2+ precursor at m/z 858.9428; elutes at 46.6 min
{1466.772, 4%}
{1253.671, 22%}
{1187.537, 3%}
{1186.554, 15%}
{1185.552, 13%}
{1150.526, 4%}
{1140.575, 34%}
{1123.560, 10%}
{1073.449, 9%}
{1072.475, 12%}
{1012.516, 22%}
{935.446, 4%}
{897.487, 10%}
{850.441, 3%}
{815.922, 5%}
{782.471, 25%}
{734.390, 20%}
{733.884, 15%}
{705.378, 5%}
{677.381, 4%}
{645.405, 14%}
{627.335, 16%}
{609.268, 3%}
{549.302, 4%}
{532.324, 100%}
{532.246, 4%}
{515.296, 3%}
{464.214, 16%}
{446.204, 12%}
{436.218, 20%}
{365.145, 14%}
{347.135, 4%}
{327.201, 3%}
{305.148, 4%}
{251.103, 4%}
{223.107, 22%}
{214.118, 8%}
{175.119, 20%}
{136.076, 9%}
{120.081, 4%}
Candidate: SYGGVIQDDHIPFLR (prob. 0.99)
Modified residues: none; Chemical formula: C78H117N21O23; Calculated mass: 1715.8631 Da; Error: +4.6 ppm; Protein: Glutaminyl-peptide cyclotransferase (QPCT, Q16769); Protein's organism: Homo sapiens; Measured neutral mass: 1715.871 Da; Order not shown by the fragments: S1-Y2, P12-L14
Annotated peaks: 175.119 -> y1 | 532.324 -> y4 | 645.405 -> y5 | 782.471 -> y6 | 897.487 -> y7 | 1012.516 -> y8 | 1140.575 -> y9 | 1253.671 -> y10 | 627.335 -> y10^2 | 705.378 -> y12^2 | 1466.772 -> y13 | 733.884 -> y13^2 | 251.103 -> b2 | 365.145 -> b4 | 464.214 -> b5 | 1072.475 -> b10 | 1185.552 -> b11 | 515.296 -> y4-NH3 | 1123.560 -> y9-NH3 | 347.135 -> b4-H2O | 446.204 -> b5-H2O | 223.107 -> a2 | 436.218 -> a5 | 214.118 -> internal GGV | 327.201 -> internal GGVI | 120.081 -> imm. F | 136.076 -> imm. Y | 734.390 -> y13^2+i | 1186.554 -> b11+i

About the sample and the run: The sample analysed here came from Homo sapiens. How were the ions fragmented? By HCD.